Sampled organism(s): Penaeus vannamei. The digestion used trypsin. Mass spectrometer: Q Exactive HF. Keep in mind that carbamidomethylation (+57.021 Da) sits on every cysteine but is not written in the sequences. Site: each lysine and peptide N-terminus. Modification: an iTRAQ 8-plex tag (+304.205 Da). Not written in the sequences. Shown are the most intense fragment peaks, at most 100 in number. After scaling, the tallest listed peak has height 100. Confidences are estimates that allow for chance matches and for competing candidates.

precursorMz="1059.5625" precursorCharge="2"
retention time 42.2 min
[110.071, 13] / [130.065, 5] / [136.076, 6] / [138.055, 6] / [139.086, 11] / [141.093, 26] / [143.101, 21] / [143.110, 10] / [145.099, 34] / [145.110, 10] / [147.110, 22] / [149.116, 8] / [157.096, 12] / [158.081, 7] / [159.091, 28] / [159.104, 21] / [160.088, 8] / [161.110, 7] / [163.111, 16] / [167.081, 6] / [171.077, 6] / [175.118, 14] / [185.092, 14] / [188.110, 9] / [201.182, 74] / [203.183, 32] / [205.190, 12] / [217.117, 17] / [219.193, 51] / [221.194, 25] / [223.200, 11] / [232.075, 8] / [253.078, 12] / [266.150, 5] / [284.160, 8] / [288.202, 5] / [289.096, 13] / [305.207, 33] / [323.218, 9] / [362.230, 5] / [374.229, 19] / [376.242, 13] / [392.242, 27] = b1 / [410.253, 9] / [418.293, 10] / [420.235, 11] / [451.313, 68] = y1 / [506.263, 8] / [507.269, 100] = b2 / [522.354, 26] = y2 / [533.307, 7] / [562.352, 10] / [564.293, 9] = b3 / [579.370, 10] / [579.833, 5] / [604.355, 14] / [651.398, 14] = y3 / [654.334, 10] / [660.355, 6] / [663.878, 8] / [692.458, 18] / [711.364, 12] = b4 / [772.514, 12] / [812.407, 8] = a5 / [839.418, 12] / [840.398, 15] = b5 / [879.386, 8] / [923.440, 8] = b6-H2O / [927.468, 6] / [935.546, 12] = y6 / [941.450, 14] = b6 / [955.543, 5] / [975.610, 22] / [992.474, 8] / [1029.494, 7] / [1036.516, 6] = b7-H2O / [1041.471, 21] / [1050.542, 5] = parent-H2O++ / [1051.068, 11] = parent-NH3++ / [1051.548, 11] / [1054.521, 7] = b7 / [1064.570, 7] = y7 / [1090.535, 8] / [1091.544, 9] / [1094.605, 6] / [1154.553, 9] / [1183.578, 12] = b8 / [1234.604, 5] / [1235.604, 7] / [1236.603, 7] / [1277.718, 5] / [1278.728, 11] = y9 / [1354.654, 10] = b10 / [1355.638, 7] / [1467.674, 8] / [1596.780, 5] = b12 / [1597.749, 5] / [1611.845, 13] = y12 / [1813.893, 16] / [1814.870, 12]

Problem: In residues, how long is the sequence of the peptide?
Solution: Length: 14 residues.

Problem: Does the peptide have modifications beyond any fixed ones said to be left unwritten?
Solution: Negative.

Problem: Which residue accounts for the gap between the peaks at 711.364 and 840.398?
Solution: The peaks are 129.034 apart, matching glutamate (E) with residue mass 129.043.

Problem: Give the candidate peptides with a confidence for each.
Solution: SDGFETLEGNIEAK [99%]

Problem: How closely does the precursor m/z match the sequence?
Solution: +0.1 ppm, based on a calculated m/z of 1059.5624.